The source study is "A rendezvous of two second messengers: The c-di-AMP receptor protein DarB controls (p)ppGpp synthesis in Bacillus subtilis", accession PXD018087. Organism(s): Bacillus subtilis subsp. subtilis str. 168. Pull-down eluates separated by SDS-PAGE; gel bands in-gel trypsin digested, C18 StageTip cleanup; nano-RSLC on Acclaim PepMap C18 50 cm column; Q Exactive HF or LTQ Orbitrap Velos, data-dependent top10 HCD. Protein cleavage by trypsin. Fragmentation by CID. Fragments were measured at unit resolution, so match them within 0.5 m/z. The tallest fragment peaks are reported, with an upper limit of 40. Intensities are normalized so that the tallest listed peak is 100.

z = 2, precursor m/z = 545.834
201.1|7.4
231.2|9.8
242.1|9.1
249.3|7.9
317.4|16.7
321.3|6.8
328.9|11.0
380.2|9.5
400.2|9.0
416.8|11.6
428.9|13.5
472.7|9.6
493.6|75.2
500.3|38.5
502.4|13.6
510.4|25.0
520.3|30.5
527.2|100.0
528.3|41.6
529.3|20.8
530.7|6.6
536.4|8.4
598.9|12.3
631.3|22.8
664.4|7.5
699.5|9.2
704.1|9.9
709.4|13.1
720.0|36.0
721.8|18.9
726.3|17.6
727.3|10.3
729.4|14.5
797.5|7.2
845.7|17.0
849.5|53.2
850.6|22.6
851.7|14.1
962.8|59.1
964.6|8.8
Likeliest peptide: KIQGFVTAVK, high
Modified residues: none; Elemental formula: C51H87N13O13; Calculated mass: 1089.6546 Da; Share of listed intensity explained: 23%; Bond coverage: 6 of 9; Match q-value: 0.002; Species: Bacillus subtilis; Residues whose order the peaks leave open: F5-T7, V9-K10
Ions assigned: {"y9": 962.8, "y8": 849.5, "y8 13C": 850.6, "y7": 721.8, "b8": 845.7, "y3": 317.4, "y6": 664.4}